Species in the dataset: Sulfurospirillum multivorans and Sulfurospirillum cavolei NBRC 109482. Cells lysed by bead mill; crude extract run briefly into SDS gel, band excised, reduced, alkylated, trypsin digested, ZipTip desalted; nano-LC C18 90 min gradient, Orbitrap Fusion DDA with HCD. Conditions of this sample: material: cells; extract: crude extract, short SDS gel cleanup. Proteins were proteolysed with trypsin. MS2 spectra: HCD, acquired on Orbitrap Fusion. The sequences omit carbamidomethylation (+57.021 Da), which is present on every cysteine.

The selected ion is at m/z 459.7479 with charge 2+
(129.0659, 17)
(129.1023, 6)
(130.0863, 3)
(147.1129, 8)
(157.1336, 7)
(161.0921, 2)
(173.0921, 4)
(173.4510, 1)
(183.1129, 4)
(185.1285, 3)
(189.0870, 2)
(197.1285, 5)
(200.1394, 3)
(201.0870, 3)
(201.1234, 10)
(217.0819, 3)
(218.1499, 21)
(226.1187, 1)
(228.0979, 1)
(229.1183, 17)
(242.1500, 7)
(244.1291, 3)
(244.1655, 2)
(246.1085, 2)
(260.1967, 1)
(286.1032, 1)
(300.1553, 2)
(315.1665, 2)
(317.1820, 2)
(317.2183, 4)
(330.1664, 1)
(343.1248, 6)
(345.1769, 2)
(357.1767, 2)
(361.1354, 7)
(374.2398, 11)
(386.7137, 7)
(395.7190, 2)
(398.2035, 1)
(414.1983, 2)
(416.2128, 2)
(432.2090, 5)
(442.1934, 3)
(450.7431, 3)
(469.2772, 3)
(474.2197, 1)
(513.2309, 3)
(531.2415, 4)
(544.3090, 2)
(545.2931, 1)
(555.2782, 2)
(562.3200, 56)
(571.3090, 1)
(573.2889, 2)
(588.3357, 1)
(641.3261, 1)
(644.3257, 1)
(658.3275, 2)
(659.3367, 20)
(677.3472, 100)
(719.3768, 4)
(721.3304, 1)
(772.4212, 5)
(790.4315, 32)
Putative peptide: GALDTSGVAK
Posterior probability: 99%
Formula: C38H67N11O15; Precursor mass error: -0.6 ppm; Intensity explained: 84%; Bond coverage: 7 of 9; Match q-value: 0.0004; Protein match: Small ribosomal subunit protein uS12 (rpsL, A0AA86DX93); Measured neutral mass: 917.481 Da; Stretches of unproven order: G1-A2, T5-S6
Explained peaks:
b2: 129.0659
y1-18: 129.1023
y1-17: 130.0863
y1: 147.1129
int AL-28: 157.1336
int TS-28: 161.0921
int AL: 185.1285
int TS: 189.0870
y2-18: 200.1394
y2-17: 201.1234
int DT: 217.0819
y2: 218.1499
int SGV-18: 226.1187
int TSG-18: 228.0979
int LD: 229.1183
b3: 242.1500
int SGV: 244.1291
int TSG: 246.1085
int ALD: 300.1553
int SGVA: 315.1665
y3: 317.2183
int LDT: 330.1664
int TSGV: 345.1769
b4: 357.1767
int DTSG: 361.1354
y4: 374.2398
y8-18^2: 386.7137
y8^2: 395.7190
prec-18^2: 450.7431
y6-18: 544.3090
y6-17: 545.2931
y6: 562.3200
y7-18: 659.3367
y7: 677.3472
y8-18: 772.4212
y8: 790.4315